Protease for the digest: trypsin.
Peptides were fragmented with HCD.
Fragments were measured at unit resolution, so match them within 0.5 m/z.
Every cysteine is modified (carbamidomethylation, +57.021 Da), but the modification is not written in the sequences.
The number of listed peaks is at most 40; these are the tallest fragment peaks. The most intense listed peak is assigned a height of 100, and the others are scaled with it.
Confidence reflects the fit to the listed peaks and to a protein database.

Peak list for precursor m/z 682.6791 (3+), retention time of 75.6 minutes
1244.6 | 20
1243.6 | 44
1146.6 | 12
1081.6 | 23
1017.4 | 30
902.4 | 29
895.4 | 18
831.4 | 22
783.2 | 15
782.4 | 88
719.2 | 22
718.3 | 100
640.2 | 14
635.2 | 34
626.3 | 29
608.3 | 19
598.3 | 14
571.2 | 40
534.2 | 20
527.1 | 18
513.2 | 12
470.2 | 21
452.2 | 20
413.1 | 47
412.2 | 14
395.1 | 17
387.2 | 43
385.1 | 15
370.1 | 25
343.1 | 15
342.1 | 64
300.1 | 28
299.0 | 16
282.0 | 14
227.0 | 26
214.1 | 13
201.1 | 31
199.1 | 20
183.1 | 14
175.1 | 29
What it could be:
#1 EVALGVGIPEDAIFTM[Oxidation]PDR [0.98]
Modifications: oxidation on M16; Formula: C90H144N22O30S; Error: +0.7 ppm; Share of listed intensity explained: 47%; Bonds covered: 10 of 18; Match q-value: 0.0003; Order not shown by the fragments: E1-A3, V6-G7, I8-A12, P17-D18
Ion assignments:
  175.1 y1
  201.1 a2
  282.0 b3-H2O
  300.1 b3
  370.1 y3-NH3
  387.2 y3
  395.1 b4-H2O
  413.1 b4
  452.2 b5-H2O
  470.2 b5
  534.2 y4
  598.3 a7
  608.3 b7-H2O
  626.3 b7
  635.2 y5
  782.4 y6
  783.2 y6 13C
  895.4 y7